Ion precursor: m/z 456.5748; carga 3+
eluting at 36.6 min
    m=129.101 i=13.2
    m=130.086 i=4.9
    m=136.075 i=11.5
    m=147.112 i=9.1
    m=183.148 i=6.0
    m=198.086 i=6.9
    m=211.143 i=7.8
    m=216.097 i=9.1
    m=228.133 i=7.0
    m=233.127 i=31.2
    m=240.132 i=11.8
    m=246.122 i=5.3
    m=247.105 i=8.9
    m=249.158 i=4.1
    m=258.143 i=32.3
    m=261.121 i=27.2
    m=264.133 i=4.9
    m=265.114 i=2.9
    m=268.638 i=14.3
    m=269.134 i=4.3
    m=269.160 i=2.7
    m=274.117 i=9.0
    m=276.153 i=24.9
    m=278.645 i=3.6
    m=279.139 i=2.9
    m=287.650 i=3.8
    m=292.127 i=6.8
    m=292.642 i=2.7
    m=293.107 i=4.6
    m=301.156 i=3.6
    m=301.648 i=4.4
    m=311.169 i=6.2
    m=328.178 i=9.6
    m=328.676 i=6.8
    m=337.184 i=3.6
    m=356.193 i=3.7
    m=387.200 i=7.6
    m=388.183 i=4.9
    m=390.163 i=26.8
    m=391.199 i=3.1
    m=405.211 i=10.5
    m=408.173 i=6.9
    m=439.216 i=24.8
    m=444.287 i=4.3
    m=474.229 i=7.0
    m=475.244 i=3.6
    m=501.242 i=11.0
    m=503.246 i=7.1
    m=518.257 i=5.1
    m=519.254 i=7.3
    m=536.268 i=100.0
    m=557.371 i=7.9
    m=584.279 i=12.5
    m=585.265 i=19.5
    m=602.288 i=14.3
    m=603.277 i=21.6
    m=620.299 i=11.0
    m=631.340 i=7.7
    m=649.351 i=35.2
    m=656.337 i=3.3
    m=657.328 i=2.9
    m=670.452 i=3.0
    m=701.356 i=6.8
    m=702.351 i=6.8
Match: QYLNTVIPYEK (confidence 99%)
Modifications: none
Formula: C64H98N14O19
Mass error: -7.8 ppm
Backbone bonds with an ion: 9 of 10
From protein: Fasciculation and elongation protein zeta-1 (FEZ1, Q99689)
Protein positions: 340-350
Organism: Homo sapiens
Observed mass: 1366.703 Da
Stretches of unproven order: Q1-Y2
Peaks accounted for: y1-H2O = 129.101, y1-NH3 = 130.086, immonium Y = 136.075, y1 = 147.112, IP-CO internal = 183.148, NT-H2O internal = 198.086, IP internal = 211.143, NT internal = 216.097, LN internal = 228.133, PY-CO internal = 233.127, y2-H2O = 258.143, PY internal = 261.121, a2 = 264.133, y4++ = 268.638, b2-H2O = 274.117, y2 = 276.153, b2 = 292.127, b3-H2O = 387.200, b3-NH3 = 388.183, PYE internal = 390.163, b3 = 405.211, y3 = 439.216, b4-H2O = 501.242, IPYE internal = 503.246, y4-H2O = 518.257, b4 = 519.254, y4 = 536.268, b5-H2O = 602.288, b5-NH3 = 603.277, b5 = 620.299, y5-H2O = 631.340, y5 = 649.351, b6-H2O = 701.356

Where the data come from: The sample comes from Homo sapiens. The peptides result from digestion with trypsin. Tandem mass spectra were obtained by HCD.